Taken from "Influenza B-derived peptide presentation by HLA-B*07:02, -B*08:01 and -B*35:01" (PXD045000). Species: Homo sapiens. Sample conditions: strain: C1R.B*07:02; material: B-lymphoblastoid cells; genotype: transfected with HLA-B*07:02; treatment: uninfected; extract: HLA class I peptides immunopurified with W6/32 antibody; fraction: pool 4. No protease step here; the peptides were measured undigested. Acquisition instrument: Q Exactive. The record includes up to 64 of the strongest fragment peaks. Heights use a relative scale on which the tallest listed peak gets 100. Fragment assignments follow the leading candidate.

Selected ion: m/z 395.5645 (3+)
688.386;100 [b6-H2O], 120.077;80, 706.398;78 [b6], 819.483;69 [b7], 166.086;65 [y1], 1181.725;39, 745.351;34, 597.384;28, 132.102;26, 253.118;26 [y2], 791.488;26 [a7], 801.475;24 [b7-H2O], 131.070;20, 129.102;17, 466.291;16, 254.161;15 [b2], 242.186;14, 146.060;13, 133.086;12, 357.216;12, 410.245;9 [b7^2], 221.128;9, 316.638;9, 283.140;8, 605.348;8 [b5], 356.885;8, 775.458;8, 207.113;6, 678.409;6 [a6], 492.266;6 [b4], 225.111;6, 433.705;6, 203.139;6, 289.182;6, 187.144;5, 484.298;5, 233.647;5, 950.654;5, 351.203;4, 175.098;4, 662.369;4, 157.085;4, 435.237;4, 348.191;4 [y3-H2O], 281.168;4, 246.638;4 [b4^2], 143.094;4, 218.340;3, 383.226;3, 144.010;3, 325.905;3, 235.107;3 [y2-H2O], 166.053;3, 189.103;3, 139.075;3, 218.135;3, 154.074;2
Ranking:
1. RPHTITLLSF: 0.99
Monoisotopic mass: 1183.6713 Da; Mass error: +0.3 ppm; Intensity explained: 49%; Bonds covered: 7 of 9; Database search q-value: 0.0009; Source protein: Phosphatidylserine synthase 1 (PTDSS1, P48651); Location: 39-48; Residues the ladder does not order: R1-P2, H3-T4